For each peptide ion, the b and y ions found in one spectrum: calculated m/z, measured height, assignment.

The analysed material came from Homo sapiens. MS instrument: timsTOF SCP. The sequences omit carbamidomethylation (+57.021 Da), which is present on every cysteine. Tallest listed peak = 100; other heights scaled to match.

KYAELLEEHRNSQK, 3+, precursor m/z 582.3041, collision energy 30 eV
362.203 | 21 [y3]
385.207 | 35 [y6(2+)]
476.246 | 18 [y4]
557.282 | 35 [b9(2+)]
570.791 | 35 [y9(2+)]
605.329 | 20 [b5]
627.333 | 47 [y10(2+)]
635.333 | 36 [b10(2+)]
692.354 | 31 [b11(2+)]
727.373 | 100 [y12(2+)]
769.406 | 24 [y6]
799.900 | 23 [b13(2+)]
808.905 | 39 [y13(2+)]
847.456 | 25 [b7]
898.449 | 44 [y7]
1027.492 | 13 [y8]
1140.576 | 16 [y9]
1253.660 | 17 [y10]

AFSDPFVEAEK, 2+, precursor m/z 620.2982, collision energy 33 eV
219.113 | 24 [b2]
276.155 | 8 [y2]
306.145 | 15 [b3]
347.193 | 18 [y3]
421.172 | 14 [b4]
476.235 | 21 [y4]
518.225 | 8 [b5]
575.304 | 16 [y5]
665.293 | 15 [b6]
722.372 | 20 [y6]
764.361 | 7 [b7]
819.425 | 100 [y7]
893.404 | 9 [b8]
934.452 | 11 [y8]
964.441 | 5 [b9]
1021.484 | 38 [y9]
1168.552 | 2 [y10]

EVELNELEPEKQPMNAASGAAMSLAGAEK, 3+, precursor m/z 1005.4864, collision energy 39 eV
276.155 | 19 [y2]
347.193 | 25 [y3]
358.161 | 3 [b3]
404.214 | 25 [y4]
471.245 | 26 [b4]
475.251 | 31 [y5]
585.288 | 47 [b5]
588.335 | 36 [y6]
674.830 | 42 [y15(2+)]
675.367 | 39 [y7]
714.330 | 38 [b6]
719.857 | 47 [b12(2+)]
768.383 | 31 [b13(2+)]
788.877 | 100 [y17(2+)]
806.408 | 36 [y8]
827.415 | 21 [b7]
877.445 | 41 [y9]
890.925 | 38 [b15(2+)]
916.953 | 36 [y19(2+)]
926.443 | 42 [b16(2+)]
948.482 | 14 [y10]
956.457 | 19 [b8]
961.962 | 24 [b17(2+)]
1005.478 | 42 [b18(2+)]
1005.503 | 44 [y11]
1030.001 | 45 [y21(2+)]
1033.989 | 8 [b19(2+)]
1069.507 | 35 [b20(2+)]
1092.535 | 17 [y12]
1094.522 | 21 [y22(2+)]
1105.026 | 47 [b21(2+)]
1151.064 | 35 [y23(2+)]
1163.573 | 44 [y13]
1170.546 | 34 [b22(2+)]
1329.149 | 58 [y26(2+)]
1348.653 | 21 [y15]

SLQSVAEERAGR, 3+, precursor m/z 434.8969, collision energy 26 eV
303.178 | 36 [y3]
329.182 | 37 [b3]
359.186 | 42 [y6(2+)]
394.704 | 50 [y7(2+)]
444.238 | 31 [y8(2+)]
459.279 | 37 [y4]
487.754 | 100 [y9(2+)]
515.282 | 22 [b5]
551.784 | 80 [y10(2+)]
588.321 | 44 [y5]
608.326 | 39 [y11(2+)]
715.362 | 16 [b7]
717.364 | 21 [y6]
788.401 | 25 [y7]
974.501 | 21 [y9]

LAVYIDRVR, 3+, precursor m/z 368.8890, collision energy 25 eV
273.161 | 66 [y4(2+)]
274.187 | 47 [y2]
329.703 | 42 [y5(2+)]
411.235 | 100 [y6(2+)]
430.288 | 33 [y3]
460.769 | 92 [y7(2+)]
496.288 | 72 [y8(2+)]
545.315 | 58 [y4]
658.399 | 32 [y5]
821.463 | 52 [y6]